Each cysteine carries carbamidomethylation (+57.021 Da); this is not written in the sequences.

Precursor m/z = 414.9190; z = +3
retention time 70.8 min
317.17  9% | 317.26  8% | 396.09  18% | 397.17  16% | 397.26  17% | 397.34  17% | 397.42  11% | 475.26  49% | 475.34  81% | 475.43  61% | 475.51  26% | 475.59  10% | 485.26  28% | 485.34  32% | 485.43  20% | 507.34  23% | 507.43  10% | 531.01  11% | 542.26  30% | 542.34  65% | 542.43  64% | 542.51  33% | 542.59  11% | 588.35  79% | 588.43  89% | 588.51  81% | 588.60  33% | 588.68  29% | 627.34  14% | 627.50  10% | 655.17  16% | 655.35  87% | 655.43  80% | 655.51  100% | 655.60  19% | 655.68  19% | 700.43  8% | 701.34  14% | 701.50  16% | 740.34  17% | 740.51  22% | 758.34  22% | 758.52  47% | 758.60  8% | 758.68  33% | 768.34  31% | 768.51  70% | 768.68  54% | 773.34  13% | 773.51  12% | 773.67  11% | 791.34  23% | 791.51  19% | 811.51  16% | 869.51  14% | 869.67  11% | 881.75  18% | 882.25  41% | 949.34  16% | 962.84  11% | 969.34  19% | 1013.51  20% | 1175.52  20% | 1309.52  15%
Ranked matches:
1. KGDAIGLITNLK	0.90
Modified residues: none | Calculated mass: 1241.7343 Da | Precursor error: +0.7 ppm | Cleavages seen: 5 of 11 | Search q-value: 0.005 | From protein: FMN dependent NADH:quinone oxidoreductase (azoR, A0AAE2JT63) | Measured neutral mass: 1241.735 Da
Identified fragments: 475.34 y4, 485.34 b5, 542.34 b6, 588.43 y5, 655.51 b7, 701.50 y6, 758.52 y7, 768.51 b8, 869.51 b9

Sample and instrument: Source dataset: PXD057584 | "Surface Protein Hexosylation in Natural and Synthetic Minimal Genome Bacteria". Organisms in this study: Mycoplasmoides genitalium G37 and Mycoplasma mycoides subsp. capri str. GM12. Sample conditions: strain: JCVI-Syn3A; material: membrane-enriched cell fraction; genotype: synthetic minimal genome; medium: SP4 medium with 3 mg/mL maltose; time: stationary phase; extract: trypsin/Lys-C digest, C18 cleanup. The proteins underwent trypsin digestion. Mass spectrometer: LTQ Orbitrap Velos Pro. Low-resolution MS/MS; allow 0.5 m/z on fragment masses.